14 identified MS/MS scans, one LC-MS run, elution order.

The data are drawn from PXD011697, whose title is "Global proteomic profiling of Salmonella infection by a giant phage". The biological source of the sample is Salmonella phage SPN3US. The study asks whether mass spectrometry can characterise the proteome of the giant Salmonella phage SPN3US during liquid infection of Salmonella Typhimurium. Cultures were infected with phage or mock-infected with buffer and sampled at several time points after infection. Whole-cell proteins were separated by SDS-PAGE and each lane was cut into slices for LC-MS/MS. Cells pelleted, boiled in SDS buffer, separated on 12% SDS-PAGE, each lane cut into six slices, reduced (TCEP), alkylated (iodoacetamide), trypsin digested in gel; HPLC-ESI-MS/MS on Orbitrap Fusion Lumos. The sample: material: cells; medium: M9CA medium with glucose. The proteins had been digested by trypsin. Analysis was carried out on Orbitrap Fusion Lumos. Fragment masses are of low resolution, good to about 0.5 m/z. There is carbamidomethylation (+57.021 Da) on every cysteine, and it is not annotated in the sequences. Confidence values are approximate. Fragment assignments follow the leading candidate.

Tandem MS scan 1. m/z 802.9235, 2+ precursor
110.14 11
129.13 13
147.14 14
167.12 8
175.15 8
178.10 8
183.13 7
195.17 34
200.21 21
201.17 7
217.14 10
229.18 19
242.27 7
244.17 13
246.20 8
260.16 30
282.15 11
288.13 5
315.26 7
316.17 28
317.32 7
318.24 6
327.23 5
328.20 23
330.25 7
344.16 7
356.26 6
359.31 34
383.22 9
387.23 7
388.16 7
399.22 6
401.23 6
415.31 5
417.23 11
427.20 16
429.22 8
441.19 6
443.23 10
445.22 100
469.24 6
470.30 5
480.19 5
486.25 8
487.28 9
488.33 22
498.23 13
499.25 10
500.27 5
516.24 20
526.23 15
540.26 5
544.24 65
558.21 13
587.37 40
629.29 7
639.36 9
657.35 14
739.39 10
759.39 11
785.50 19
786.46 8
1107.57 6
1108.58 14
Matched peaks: b2 195.17, y2-NH3 229.18, y1 147.14, y1-H2O 129.13, b5 498.23, b3 282.15, imm H 110.14, y7 739.39, b4 or y3 383.22, y2 246.20, a2 167.12, y11 1107.57, b5-H2O 480.19
Best match: GHSTDPSAITLAAHVK
Certainty: 90%

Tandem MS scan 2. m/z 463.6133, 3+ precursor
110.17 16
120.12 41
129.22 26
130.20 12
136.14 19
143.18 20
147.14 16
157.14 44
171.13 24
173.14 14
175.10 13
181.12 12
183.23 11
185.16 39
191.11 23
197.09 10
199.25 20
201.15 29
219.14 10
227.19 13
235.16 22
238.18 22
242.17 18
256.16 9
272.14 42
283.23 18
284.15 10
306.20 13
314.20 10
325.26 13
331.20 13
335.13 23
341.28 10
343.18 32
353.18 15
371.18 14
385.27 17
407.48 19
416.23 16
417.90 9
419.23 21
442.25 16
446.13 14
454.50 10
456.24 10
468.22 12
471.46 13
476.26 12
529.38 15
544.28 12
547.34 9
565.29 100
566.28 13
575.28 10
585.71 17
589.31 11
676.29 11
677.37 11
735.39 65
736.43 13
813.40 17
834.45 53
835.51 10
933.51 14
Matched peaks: y5 565.29, y7 735.39, y8 834.45, a2 157.14, b2 185.16, y5(2+) 283.23, y2-H2O 242.17, imm H 110.17, y1 147.14, y9 933.51, y7 isotope 736.43, y5 isotope 566.28, y3 331.20, y4 468.22, b5 456.24, y8 isotope 835.51, b3 or y3-NH3 314.20, y8(2+) 417.90, y5-H2O 547.34
Best match: IAEAAVVGIPHAIK
Certainty: 99%

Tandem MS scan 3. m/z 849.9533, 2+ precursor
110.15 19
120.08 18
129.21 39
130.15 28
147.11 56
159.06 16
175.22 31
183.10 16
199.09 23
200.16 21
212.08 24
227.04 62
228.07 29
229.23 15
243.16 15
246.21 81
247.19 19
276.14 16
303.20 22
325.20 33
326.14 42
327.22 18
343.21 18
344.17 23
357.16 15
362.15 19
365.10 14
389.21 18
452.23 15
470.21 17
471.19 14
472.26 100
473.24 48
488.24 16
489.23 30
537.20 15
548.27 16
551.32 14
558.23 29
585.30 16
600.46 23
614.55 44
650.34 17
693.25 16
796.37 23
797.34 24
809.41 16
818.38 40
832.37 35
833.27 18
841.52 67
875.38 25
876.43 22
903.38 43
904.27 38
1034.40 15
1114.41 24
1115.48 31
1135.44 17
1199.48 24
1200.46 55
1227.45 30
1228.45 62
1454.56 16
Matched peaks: y4 472.26, y2 246.21, y1 147.11, b11(2+) 614.55, b8 903.38, b10 1114.41, y7 796.37, b6 693.25, y5 585.30, b5 537.20, b8(2+) 452.23, y3-H2O 357.16, b3 365.10
Best match: FGCATRPIPNLPEVK
Certainty: 99%

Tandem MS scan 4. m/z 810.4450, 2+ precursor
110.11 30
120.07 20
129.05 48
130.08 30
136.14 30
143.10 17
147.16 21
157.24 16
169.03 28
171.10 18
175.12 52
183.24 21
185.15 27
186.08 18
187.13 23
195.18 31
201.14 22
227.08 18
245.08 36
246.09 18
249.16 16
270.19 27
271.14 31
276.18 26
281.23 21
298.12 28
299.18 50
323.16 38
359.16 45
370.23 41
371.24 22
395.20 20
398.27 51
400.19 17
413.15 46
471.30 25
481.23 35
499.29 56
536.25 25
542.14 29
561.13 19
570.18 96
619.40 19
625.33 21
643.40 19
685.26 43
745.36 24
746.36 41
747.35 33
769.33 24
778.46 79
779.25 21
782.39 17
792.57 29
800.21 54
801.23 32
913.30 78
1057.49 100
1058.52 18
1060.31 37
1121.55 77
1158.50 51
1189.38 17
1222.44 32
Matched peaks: y9 1121.55, b5 499.29, y1 175.12, b4 398.27, b3 299.18, y3 359.16, a4 370.23, y13(2+) 746.36, b5-H2O 481.23, y10 1222.44, a3 271.14, b2-NH3 169.03, y2-H2O 270.19, a5 471.30, b3-H2O 281.23, imm F 120.07, y5 619.40, b2 186.08
Best match: KGIVTPEM(ox)EFIAIR
Certainty: 99%

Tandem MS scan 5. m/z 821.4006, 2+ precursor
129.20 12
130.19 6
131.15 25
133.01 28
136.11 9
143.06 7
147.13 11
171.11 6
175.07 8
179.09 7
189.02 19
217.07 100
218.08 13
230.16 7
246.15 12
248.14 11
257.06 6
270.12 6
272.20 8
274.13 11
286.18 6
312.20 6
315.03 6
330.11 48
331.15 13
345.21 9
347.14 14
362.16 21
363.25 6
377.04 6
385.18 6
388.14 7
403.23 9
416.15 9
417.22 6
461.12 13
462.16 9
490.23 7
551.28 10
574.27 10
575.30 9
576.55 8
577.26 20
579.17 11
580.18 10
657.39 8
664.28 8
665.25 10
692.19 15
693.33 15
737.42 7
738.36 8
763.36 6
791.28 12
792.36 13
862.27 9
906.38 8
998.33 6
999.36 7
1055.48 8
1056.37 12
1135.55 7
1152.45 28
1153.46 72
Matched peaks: b2 217.07, a11 1153.46, b3 330.11, y11 1152.45, y3 362.16, y11(2+) 577.26, a2 189.02, y4 461.12, y2 248.14, y1 147.13, y5 574.27, imm Y 136.11, y3-NH3 345.21, y10 1055.48, y11-NH3 1135.55, y6 737.42, b4 490.23, y2-H2O 230.16, b3-H2O 312.20, y3 isotope 363.25
Best match: SELCPGGGFYLVNTK
Certainty: 99%

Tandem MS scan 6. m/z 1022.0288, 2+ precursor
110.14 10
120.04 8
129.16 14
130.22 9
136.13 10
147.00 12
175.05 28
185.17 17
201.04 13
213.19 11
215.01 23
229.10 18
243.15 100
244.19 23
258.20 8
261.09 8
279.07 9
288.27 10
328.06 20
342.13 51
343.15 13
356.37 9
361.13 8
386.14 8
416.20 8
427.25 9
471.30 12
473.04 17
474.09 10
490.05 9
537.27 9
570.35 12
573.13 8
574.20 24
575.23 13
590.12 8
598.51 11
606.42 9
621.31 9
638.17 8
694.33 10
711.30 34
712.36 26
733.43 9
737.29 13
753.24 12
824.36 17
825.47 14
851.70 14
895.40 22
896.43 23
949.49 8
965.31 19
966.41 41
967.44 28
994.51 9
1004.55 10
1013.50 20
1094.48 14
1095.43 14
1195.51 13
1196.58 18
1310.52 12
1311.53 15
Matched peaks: b2 243.15, b3 342.13, y9 966.41, y6 711.30, y9 isotope 967.44, y1 175.05, y5 574.20, a2 215.01, y8 895.40, y7 824.36, y4 473.04, y10 1094.48, y11 1195.51, y13(2+) 737.29, b5 570.35, y12 1310.52, y11(2+) 598.51, a4 427.25, b8 or y9-NH3 949.49, y3 416.20
Best match: LEVLDYDTQAAIHTGQIR
Certainty: 99%

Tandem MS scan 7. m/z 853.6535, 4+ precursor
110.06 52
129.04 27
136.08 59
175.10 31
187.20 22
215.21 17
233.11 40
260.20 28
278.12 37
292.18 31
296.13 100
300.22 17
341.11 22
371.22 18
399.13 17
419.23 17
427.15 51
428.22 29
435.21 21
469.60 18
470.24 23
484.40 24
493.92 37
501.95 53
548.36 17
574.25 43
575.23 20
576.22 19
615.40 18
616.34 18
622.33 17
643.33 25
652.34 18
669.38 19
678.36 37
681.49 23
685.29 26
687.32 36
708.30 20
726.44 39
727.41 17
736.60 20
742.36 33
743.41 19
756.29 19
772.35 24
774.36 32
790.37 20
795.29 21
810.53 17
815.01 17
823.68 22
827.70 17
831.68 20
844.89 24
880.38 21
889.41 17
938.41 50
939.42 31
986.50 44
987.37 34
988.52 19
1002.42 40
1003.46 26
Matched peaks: b3 296.13, imm Y 136.08, y8(2+) 501.95, imm H 110.06, b4 427.15, b9 986.50, b5 574.25, y8 1002.42, b9(2+) 493.92, b3-H2O 278.12, b6 687.32, b9 isotope 987.37, y6 742.36, b7 774.36, y1 175.10, y8 isotope 1003.46, y5 685.29, y12(2+) 681.49, y3 435.21, b16(2+) or y23(3+) 880.38, b5 isotope 575.23, y6 isotope 743.41, b7-H2O 756.29, b6-H2O 669.38, b11(2+) 615.40, b15-H2O(2+) 815.01, a4 399.13, y4 548.36
Best match: ASHMFLSPDKDGQMTIYQTSGNPYGHIIM(ox)R
Certainty: 90%
Alternatives: ASHMFLSPDKDGQM(ox)TIYQTSGNPYGHIIMR - 10%
These differ only in where the modification sits.

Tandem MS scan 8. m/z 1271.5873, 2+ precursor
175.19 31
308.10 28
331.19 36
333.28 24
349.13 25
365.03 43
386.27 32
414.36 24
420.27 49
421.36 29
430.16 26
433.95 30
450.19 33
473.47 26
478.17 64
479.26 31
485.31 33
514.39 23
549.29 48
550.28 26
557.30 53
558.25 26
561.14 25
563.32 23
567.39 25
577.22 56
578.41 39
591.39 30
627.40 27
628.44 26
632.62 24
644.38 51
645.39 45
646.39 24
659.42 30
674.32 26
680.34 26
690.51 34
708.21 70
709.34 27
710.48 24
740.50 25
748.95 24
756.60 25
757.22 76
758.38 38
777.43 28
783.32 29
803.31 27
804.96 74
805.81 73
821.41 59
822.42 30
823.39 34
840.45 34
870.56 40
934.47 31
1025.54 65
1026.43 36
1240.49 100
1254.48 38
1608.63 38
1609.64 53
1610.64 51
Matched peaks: y15(2+) 804.96, b6 708.21, y10 1025.54, b4 478.17, b7 821.41, b5 577.22, y5 557.30, y4 420.27, a5 549.29, b3 365.03, y15 1608.63, y10 isotope 1026.43, y8 840.45, y8-NH3 823.39, a4 450.19, y1 175.19, b8 934.47, y12(2+) 659.42, y7 783.32, b2 308.10, b6 isotope 709.34, b7-H2O 803.31, y5 isotope 558.25, a6 680.34, y14(2+) 756.60, y3 333.28
Best match: M(ox)CGLVMLLPHGYEGQGPEHSSAR
Certainty: 99%

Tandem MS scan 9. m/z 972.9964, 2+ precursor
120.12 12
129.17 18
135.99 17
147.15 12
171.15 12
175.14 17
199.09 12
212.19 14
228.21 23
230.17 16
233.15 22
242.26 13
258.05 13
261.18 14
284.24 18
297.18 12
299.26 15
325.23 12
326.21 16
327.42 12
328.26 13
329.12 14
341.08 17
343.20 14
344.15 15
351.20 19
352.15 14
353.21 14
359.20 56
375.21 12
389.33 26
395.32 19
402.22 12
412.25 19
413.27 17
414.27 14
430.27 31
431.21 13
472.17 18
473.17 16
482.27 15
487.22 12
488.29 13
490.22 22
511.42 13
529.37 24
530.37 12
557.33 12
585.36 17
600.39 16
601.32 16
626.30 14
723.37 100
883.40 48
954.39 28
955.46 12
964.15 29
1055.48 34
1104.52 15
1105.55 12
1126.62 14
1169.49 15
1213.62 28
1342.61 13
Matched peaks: y7 723.37, y3 359.20, y8 883.40, y10 1055.48, parent-H2O(2+) 964.15, y9 954.39, y12 1213.62, b3 389.33, y5 529.37, b4 490.22, a2 233.15, y4 or b4-H2O 472.17, y3-H2O 341.08, y1 175.14, b5-H2O 585.36, b2 261.18, y6 626.30, y11 1126.62, y13 1342.61, y9 isotope 955.46
Best match: FIQTLESATACPPGLPSR
Certainty: 99%

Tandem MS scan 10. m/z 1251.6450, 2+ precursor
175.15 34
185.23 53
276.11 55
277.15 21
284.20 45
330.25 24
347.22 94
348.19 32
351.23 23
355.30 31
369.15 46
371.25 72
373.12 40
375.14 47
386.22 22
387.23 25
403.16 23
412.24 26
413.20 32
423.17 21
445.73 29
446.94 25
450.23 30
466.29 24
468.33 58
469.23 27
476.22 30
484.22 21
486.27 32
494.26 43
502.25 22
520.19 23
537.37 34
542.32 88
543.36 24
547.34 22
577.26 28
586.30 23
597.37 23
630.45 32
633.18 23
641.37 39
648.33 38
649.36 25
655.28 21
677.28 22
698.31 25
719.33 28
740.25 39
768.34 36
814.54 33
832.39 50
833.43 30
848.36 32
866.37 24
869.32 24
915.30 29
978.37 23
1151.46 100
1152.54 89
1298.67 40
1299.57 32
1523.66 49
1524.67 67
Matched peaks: y11 1151.46, y11 isotope 1152.54, y5 542.32, y3 371.25, b2 185.23, b8 832.39, y15 1523.66, b4-H2O 369.15, y12 1298.67, y6 641.37, y1 175.15, y12 isotope 1299.57, b5 486.27, b8 isotope 833.43, b4 387.23, y5 isotope 543.36, b6 633.18
Best match: IATTVM(ox)QAFPGAFPNAEVVGNPVR
Certainty: 99%

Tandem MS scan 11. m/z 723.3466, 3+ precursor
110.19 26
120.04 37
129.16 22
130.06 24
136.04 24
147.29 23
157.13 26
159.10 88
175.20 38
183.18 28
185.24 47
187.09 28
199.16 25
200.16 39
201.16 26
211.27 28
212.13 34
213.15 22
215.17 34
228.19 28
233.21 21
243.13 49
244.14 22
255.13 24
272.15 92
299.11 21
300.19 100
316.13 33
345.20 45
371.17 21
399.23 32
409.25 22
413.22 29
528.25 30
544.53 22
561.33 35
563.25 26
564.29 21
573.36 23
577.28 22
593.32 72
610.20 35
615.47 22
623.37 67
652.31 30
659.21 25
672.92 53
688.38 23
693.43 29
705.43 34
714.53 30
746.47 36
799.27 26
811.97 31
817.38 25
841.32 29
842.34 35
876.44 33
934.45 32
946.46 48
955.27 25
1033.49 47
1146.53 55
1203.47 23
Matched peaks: imm W 159.10, y5 623.37, y12(2+) 672.92, y8 946.46, y1 175.20, imm F 120.04, y13(2+) 746.47, y15(2+) 876.44, y14(2+) 811.97, b4-H2O 528.25, imm H 110.19, y1-H2O 157.13, b5-H2O 659.21, y7 817.38, y7(2+) 409.25, y3-H2O 371.17
Best match: ETWEMFGIDIEGHPHLTR
Certainty: 90%

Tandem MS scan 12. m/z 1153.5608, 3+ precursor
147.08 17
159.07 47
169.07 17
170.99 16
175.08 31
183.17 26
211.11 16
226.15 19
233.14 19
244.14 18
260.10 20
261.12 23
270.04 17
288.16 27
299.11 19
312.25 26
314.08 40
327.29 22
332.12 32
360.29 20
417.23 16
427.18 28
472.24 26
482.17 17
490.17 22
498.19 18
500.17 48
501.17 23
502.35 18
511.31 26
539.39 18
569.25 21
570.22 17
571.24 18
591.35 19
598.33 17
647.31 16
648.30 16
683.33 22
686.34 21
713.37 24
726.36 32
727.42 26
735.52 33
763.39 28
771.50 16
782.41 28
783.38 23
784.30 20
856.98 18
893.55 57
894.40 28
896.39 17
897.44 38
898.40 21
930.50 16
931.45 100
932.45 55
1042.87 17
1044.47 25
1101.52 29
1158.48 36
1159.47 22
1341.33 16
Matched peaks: b4-H2O 500.17, imm W 159.07, b3-H2O 314.08, y8 897.44, b3 332.12, y1 175.08, y3 427.18, y7 782.41, a4 490.17, y6 683.33, y5 569.25, y8 isotope 898.40, y4 498.19, b5-H2O 647.31
Best match: ETTWFNPGATSLAQGLPYVGLTEQDVNAAHDR
Certainty: 90%

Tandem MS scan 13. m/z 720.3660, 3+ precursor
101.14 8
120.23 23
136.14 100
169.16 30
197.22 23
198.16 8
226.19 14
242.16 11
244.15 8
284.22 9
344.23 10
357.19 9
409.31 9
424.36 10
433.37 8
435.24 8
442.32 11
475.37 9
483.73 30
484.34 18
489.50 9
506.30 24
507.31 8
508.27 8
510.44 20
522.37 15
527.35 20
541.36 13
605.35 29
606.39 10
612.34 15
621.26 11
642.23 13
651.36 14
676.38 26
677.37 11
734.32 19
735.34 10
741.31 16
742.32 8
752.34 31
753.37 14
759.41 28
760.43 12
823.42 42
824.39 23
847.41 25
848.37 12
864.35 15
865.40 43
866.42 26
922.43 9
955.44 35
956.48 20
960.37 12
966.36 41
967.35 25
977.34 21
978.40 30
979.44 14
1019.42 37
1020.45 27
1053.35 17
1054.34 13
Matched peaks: imm Y 136.14, y7 823.42, y9 1019.42, y5 605.35, y9 isotope 1020.45, y6 676.38, y4 506.30, y7 isotope 824.39, b8 977.34, y9(2+) 510.44, b7 864.35, b5 621.26, y6 isotope 677.37, y5 isotope 606.39, y8 922.43, b4 508.27, y3 435.24, y4 isotope 507.31
Best match: YDTQIENIYPVFAVAM(ox)LR
Certainty: 99%

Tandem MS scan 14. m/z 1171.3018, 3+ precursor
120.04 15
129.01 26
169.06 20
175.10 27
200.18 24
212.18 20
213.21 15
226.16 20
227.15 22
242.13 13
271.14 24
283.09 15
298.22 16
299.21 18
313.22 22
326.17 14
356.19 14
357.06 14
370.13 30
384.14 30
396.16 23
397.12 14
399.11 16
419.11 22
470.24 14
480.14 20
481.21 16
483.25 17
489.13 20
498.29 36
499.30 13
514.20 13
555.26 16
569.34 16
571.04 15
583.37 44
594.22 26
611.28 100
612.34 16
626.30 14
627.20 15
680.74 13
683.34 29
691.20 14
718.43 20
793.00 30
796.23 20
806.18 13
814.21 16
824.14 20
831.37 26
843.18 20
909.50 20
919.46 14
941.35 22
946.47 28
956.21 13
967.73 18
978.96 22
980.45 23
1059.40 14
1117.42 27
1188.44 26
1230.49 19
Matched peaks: b6 611.28, a6 583.37, b5 498.29, y3-H2O 384.14, y15(2+) 793.00, b4 370.13, y6 683.34, y1 175.10, y10 1117.42, y11 1188.44, b6-NH3 594.22, a3 or y2-NH3 271.14, y9 980.45, y19(2+) 978.96, y7 796.23, y8 909.50, b5-H2O 480.14, y4 489.13, b3 299.21, b6 isotope 612.34, imm F 120.04, a5 470.24, y5 626.30, b5 isotope 499.30
Best match: KVAAQIPNGSTLFIDIGTTPEAVAHALLGHSNLR
Certainty: 90%